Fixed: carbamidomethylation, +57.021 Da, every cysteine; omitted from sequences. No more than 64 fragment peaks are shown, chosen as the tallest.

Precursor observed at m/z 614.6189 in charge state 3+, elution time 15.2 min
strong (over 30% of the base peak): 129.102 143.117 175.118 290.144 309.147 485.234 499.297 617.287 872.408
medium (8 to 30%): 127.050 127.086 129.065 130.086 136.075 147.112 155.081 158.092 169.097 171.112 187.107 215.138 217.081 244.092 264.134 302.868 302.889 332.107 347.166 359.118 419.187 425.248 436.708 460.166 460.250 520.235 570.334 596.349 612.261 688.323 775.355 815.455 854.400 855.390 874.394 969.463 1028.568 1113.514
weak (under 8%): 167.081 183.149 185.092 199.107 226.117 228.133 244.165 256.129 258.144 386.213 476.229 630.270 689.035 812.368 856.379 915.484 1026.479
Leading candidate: GLTDDQVSGPPSAPTEDR
Match probability: 0.99
Close rivals: none found
Modifications: none
Chemical formula: C75H120N22O32
Precursor mass error: -4.9 ppm
Species: Mus musculus
Precursor neutral mass: 1840.835 Da
Residues the ladder does not order: G1-L2, T3-Q6
What each peak is: 617.29 (y(5)); 872.41 (y(8)); 175.12 (y(1)); 143.12 (a(2)); 485.23 (y(9) 2+); 290.14 (y(2)); 309.15 (y(5) 2+); 775.36 (y(7)); 688.32 (y(6)); 520.24 (y(4)); 171.11 (b(2)); 969.46 (y(9)); 854.40 (y(8)-H2O); 1113.51 (y(11)); 244.09 (int(DQ)); 612.26 (b(6)-H2O); 155.08 (int(GP)); 215.14 (int(LT)); 127.09 (int(GP-CO)); 332.11 (int(TDD)); 359.12 (int(DDQ)); 460.17 (int(TDDQ)); 158.09 (y(1)-NH3); 187.11 (int(VS)); 217.08 (int(TD)); 169.10 (int(AP)); 436.71 (y(8) 2+); 419.19 (y(3)); 1026.48 (y(10)); 476.23 (y(9)-H2O 2+); 167.08 (int(PS-H2O)); 199.11 (int(PT)); 228.13 (int(QV)); 256.13 (int(PSA)); 630.27 (b(6)); 185.09 (int(PS)); 244.17 (a(3))

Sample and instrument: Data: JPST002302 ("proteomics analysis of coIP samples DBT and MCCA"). The sample analysed here came from Mus musculus. Sample details: treatment: anti-DBT antibody pull-down. Protein cleavage by trypsin. These are HCD spectra acquired on Q Exactive.